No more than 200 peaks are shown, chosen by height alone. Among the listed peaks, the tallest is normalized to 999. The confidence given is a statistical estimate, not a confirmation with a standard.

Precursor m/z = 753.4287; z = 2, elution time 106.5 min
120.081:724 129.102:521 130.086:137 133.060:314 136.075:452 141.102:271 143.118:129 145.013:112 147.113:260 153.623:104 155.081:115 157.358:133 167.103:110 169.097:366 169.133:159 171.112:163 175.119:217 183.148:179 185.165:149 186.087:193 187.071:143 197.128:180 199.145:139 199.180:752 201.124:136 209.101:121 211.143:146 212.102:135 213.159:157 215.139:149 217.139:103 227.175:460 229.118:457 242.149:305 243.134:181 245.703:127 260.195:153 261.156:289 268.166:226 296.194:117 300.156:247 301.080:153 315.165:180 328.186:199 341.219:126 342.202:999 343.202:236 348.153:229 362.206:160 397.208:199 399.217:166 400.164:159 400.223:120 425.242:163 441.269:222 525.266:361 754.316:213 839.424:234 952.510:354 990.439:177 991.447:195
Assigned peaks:
- y1 +K, 147.113
- y2 +N, 261.156
- y3 +T, 362.206
- y4 +Y, 525.266
- y7 +NSI, 839.424
- y8 +I, 952.510
- b2 +LL, 227.175
- b3 +D, 342.202
- y1-H2O, 129.102
- y1-NH3, 130.086
- a2, 199.180
- INS internal, 315.165
- DLV internal, 328.186
- LDLV internal, 441.269
- Imm-Y, 136.075
- b3 isotope, 343.202
Candidates:
  LLDLVINSIYTNK	99%
Modifications: none
Elemental formula: C69H116N16O21
Monoisotopic mass: 1504.8501 Da
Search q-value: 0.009
Order not fixed by the main ion series: L4-V5, N7-I9

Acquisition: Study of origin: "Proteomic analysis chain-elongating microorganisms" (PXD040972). Recorded for this sample: organism: Clostridium kluyveri-dominated enrichment culture; material: cell pellet; medium: mineral medium. The digest was prepared with trypsin. Acquisition details: instrument Q Exactive, fragmentation HCD.